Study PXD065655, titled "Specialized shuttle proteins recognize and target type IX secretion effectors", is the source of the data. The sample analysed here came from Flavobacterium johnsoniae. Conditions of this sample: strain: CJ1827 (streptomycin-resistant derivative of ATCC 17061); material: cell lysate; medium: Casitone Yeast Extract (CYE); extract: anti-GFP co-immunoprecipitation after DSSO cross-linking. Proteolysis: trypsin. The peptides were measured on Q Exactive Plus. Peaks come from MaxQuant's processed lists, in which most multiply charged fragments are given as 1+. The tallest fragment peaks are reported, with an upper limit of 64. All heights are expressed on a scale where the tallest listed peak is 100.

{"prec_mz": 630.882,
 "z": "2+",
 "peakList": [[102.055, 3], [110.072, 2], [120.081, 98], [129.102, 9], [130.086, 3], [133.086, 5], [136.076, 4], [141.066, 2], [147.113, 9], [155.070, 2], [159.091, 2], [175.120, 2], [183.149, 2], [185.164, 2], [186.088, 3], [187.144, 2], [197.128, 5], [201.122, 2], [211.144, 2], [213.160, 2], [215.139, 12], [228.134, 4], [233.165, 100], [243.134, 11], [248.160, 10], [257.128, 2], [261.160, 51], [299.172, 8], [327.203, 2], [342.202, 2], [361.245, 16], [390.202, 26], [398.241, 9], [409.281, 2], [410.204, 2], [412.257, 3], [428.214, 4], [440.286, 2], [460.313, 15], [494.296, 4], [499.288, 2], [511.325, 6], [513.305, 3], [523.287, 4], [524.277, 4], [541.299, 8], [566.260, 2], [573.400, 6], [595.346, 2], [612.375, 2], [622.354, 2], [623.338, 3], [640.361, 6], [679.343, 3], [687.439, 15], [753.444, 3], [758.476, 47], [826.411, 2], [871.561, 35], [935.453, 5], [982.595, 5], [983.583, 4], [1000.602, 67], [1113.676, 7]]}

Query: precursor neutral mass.
In daltons, 1259.749, from (m/z − 1.00728) × 2.

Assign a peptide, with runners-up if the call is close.
FLEIANIVLTK
Chance of being right: 0.99
Also possible: none found

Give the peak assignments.
a2 at 233.165, Imm-F at 120.081, y9 at 1000.602, b2 at 261.160, y7 at 758.476, y8 at 871.561, b3 at 390.202, y3 at 361.245, y4 at 460.313, y6 at 687.439, int LT at 215.139, int LE at 243.134, y2 at 248.160, int ANIV at 398.241, y1 at 147.113, y1-H2O at 129.102, int IAN at 299.172, y5 at 573.400, int LT-H2O at 197.128, y9-H2O at 982.595, int NI at 228.134, y9-NH3 at 983.583, int EIAN at 428.214, Imm-E at 102.055, int AN at 186.088, int IANI at 412.257, y1-NH3 at 130.086, int IV at 213.160, int LT-CO at 187.144, int NIVL at 440.286, int NIV at 327.203, int IV-CO at 185.164

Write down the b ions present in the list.
b2 and b3.